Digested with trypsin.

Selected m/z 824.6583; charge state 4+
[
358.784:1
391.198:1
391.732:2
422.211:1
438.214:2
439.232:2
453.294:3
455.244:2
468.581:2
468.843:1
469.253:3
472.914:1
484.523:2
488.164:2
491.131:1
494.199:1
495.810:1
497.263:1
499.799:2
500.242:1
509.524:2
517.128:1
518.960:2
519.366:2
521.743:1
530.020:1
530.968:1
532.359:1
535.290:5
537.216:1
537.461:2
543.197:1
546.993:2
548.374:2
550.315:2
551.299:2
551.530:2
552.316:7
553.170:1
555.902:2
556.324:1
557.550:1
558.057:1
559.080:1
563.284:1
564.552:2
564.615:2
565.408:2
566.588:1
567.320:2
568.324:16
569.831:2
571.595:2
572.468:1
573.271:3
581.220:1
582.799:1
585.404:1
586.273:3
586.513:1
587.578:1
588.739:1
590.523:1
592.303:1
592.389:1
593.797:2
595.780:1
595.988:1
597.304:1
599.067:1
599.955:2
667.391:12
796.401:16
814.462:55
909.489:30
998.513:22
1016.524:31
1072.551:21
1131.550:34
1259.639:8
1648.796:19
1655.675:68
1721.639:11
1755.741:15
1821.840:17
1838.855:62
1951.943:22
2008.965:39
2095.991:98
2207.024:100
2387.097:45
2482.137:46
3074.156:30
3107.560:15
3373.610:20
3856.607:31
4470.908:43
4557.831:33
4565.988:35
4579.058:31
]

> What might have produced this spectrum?
* DNKPNINIYQSGLGFEMDKDSDFVVNAHK | highly likely, 90%

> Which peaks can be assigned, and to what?
  391.198 internal-NIY
  439.232 internal-PNIN
  455.244 b8²⁺
  469.253 y4
  551.299 y5-NH3
  552.316 internal-PNINI
  568.324 y5
  592.303 b10-NH3²⁺
  667.391 y6
  796.401 b7
  814.462 y7
  909.489 b8
  998.513 y9-H2O
  1016.524 y9
  1072.551 b9
  1131.550 y10
  1259.639 y11
  1821.840 y16-NH3
  1838.855 y16
  1951.943 y17
  2008.965 y18
  2095.991 y19
  2207.024 y20-NH3
  2387.097 y21
  2482.137 b22

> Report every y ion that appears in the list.
y4, y5, y6, y7, y9, y10, y11, y16, y17, y18, y19 and y21.

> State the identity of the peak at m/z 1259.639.
For m/z 1259.639, the assignment is y11: the last 11 residues (KDSDFVVNAHK), charge 1+.